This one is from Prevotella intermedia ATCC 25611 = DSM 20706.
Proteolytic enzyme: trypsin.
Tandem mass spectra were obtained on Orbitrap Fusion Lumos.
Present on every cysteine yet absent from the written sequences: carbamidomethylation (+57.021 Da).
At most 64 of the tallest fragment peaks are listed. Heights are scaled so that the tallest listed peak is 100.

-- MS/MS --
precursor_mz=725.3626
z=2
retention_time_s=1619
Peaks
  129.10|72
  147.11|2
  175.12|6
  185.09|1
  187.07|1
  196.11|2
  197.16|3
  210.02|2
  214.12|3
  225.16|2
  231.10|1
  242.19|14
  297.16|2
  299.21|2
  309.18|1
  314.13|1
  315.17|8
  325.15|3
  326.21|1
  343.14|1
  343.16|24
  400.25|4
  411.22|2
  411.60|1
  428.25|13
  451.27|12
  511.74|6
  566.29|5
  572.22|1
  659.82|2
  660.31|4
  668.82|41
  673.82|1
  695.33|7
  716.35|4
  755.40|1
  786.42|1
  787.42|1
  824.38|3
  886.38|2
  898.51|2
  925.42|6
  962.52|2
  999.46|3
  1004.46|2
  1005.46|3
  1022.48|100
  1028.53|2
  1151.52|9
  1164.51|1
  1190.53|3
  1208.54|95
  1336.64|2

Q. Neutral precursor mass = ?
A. It comes to 1448.711 Da, via (m/z − 1.00728) × 2.

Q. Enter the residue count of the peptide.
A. 12 residues in total.

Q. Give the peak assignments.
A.
  1022.48 y8
  1208.54 y10
  668.82 y11^2
  242.19 b2
  428.25 b4
  451.27 y3
  1151.52 y9
  315.17 int KGE
  695.33 y5
  175.12 y1
  511.74 y8^2
  925.42 y7
  566.29 y4
  660.31 y11-NH3^2
  716.35 prec-H2O^2
  400.25 a4
  1190.53 y10-H2O
  824.38 y6
  999.46 b9
  659.82 y11-H2O^2
  299.21 b3
  1004.46 y8-H2O
  1336.64 y11
  297.16 int KGE-H2O
  225.16 b2-NH3
  411.22 b4-NH3
  572.22 int PTEED
  755.40 b7
  187.07 int GE
  231.10 int TE

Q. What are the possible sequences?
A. IKGEPTEEDYIR, probability 0.99

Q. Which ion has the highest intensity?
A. You are looking at y8 at m/z 1022.48, which corresponds to the last 8 residues (PTEEDYIR), charge 1+.

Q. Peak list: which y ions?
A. y1, y3, y4, y5, y6, y7, y8, y9, y10 and y11.

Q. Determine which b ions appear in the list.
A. b2, b3, b4, b7 and b9.